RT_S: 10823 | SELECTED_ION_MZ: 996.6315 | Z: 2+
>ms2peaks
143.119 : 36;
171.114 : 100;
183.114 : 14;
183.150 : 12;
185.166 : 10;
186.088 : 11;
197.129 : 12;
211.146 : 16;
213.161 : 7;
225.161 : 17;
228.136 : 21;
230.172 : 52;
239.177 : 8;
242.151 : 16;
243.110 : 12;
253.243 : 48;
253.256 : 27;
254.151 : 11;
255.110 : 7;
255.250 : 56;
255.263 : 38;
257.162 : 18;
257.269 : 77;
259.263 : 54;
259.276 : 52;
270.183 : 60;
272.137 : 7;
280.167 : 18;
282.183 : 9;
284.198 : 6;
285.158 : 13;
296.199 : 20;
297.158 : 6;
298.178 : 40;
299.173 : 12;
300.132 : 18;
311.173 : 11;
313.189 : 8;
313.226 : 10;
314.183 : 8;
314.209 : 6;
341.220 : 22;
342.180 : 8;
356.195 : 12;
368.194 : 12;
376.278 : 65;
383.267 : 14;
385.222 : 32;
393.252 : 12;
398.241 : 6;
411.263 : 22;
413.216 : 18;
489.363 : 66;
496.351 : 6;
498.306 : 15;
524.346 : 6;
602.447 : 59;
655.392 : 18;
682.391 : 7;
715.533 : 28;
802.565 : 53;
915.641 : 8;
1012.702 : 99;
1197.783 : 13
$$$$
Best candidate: VAVLGAGGGIGQPLSLLLK[+229.1629] 0.99
Modified residues: a TMT 6/10/11-plex tag on K19 | Chemical formula: C89[13C]4H163N22[15N]O24 | Precursor mass error: +7.0 ppm | Bond coverage: 12 of 18 | Measured neutral mass: 1991.248 Da | Order not shown by the fragments: V1-A2, G5-G9, G11-Q12
Peak identities: 143.119 a2; 171.114 b2; 186.088 internal-GAG; 228.136 internal-GGI; 230.172 intact tag; 242.151 internal-LGA; 243.110 internal-GAGG; 270.183 b3; 280.167 internal-PLS-H2O; 284.198 internal-AVL; 285.158 internal-GGGI; 296.199 internal-LSL-H2O; 298.178 internal-PLS; 299.173 internal-IGQ; 314.209 internal-LSL; 341.220 internal-AVLG; 356.195 internal-GIGQ; 376.278 y1; 383.267 b4; 411.263 internal-PLSL; 489.363 y2; 524.346 internal-PLSLL; 602.447 y3; 682.391 b9; 715.533 y4; 802.565 y5; 915.641 y6; 1012.702 y7; 1197.783 y9

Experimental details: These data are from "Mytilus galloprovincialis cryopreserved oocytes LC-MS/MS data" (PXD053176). In terms of species, the sample is from Mytilus galloprovincialis. Experimental condition: material: oocytes; multiplexed conditions: seawater control, DMSO 1.5 M, ethylene glycol 1.5 M, each cryoprotectant with flash freezing or monitored slow freezing; fraction: 8. Cleavage enzyme: trypsin. Note that the instrument was LTQ Orbitrap Elite.